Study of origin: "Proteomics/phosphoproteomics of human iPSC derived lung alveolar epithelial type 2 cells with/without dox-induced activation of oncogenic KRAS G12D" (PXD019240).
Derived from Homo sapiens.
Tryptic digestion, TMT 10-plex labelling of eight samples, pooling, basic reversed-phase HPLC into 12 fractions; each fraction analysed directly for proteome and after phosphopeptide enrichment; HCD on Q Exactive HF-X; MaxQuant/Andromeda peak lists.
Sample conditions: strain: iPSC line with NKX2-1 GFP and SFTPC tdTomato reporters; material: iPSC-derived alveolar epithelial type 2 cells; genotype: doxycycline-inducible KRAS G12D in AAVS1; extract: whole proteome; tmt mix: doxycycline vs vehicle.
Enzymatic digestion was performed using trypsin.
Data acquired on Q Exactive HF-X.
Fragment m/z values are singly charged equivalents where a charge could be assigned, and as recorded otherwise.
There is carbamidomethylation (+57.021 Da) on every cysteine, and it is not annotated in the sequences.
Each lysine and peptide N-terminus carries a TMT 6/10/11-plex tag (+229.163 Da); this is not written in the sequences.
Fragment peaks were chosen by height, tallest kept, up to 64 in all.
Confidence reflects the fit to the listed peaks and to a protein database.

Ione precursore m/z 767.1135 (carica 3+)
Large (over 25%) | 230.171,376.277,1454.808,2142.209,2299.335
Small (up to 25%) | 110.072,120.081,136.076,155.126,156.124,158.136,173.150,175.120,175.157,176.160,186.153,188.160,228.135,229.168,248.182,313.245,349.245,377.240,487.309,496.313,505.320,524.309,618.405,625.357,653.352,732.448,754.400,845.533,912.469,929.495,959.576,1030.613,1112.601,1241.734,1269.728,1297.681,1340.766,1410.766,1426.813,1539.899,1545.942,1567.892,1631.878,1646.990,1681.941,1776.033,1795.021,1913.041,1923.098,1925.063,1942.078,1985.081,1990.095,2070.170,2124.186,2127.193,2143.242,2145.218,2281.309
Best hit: FFETSAKANINIEK
Confidence in the match: 0.99
Mods: only the fixed ones; Formula: C97[13C]12H174N21[15N]3O29; Calculated mass: 2298.3192 Da; Explained intensity: 68%; Cleavages seen: 12 of 13; Protein: Ras-related protein Rab-10 (RAB10, P61026); Residues: 148-161; Species: Homo sapiens
Assignments: 376.277 = y1 | 505.320 = y2 | 618.405 = y3 | 732.448 = y4 | 845.533 = y5 | 959.576 = y6 | 1030.613 = y7 | 1545.942 = y10 | 1646.990 = y11 | 1776.033 = y12 | 1923.098 = y13 | 377.240 = b1 | 524.309 = b2 | 653.352 = b3 | 754.400 = b4 | 912.469 = b6 | 1269.728 = b7 | 1340.766 = b8 | 1454.808 = b9 | 1567.892 = b10 | 1681.941 = b11 | 1795.021 = b12 | 487.309 = y2-H2O | 349.245 = a1 | 496.313 = a2 | 625.357 = a3 | 1241.734 = a7 | 1426.813 = a9 | 1539.899 = a10 | 2299.335 = parent | 120.081 = F immonium | 230.171 = whole tag